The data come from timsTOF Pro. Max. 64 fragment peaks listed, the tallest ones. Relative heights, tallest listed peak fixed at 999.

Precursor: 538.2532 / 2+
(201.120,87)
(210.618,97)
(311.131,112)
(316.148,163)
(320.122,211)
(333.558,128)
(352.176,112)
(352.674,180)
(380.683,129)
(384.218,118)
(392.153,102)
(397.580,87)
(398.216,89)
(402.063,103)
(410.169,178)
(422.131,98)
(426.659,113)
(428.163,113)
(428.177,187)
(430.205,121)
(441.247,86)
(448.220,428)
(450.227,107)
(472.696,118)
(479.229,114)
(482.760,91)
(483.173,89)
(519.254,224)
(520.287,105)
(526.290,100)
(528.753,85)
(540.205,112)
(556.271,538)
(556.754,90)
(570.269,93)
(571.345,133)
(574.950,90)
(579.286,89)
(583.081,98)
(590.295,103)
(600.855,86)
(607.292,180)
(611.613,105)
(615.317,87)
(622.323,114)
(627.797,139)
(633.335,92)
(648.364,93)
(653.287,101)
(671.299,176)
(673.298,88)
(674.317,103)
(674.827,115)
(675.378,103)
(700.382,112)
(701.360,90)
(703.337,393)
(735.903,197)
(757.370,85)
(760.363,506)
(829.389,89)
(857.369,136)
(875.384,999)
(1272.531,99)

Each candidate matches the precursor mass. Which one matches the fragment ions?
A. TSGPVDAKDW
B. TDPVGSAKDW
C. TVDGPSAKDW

Option: C; peptide: TVDGPSAKDW.

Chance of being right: 99%
Peaks accounted for:
* 201.12 = b2+
* 316.15 = b3+
* 320.12 = y2+
* 352.18 = y6++
* 380.68 = y7++
* 430.21 = y3-H2O+
* 448.22 = y3+
* 519.25 = y4+
* 703.34 = y6+
* 760.36 = y7+
* 857.37 = y8-H2O+
* 875.38 = y8+